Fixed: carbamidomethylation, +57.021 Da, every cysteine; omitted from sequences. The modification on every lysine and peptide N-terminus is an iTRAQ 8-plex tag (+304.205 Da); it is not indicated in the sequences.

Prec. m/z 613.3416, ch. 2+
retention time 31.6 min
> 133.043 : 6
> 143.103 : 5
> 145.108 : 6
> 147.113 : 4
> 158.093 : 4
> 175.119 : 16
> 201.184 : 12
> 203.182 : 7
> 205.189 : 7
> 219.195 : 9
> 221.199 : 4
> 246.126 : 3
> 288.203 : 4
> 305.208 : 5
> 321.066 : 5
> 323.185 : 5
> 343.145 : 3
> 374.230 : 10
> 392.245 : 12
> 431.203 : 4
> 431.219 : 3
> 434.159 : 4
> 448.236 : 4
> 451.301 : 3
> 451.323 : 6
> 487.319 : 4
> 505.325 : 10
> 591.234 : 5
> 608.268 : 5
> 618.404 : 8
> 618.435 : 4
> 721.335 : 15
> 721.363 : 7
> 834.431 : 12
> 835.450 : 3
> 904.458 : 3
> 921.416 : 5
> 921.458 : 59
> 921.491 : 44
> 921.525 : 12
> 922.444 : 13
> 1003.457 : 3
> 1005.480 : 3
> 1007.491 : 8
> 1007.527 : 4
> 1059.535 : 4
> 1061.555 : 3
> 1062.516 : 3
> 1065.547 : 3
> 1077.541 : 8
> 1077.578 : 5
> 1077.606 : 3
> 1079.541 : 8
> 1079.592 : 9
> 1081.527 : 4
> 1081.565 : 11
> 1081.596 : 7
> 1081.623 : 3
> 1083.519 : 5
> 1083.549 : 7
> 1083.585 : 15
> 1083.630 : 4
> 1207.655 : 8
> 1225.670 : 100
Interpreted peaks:
175.119 → y1 +R
288.203 → y2 +L
448.236 → y3 +C
608.268 → y4 +C
721.335 → y5 +L
834.431 → y6 +I
392.245 → b1 +S
505.325 → b2 +I
618.404 → b3 +L
158.093 → y1-NH3
431.203 → y3-NH3
591.234 → y4-NH3
487.319 → b2-H2O
1225.670 → precursor
133.043 → imm(C(cam))
Shortlist:
#1 SILCCLR (very likely, 90%)
Mods: only the fixed ones
Error: +5.0 ppm
Backbone bonds with an ion: 6 of 6
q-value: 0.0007
Protein's organism: Felis catus
Neutral mass: 1224.669 Da
Residues the ladder does not order: none

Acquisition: The sample under study is from Felis catus. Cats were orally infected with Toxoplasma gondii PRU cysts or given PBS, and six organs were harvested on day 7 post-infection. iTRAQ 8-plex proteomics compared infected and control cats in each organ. Sample details: time: 7 days post-infection. Proteolytic enzyme: trypsin. Instrument of acquisition: TripleTOF 5600.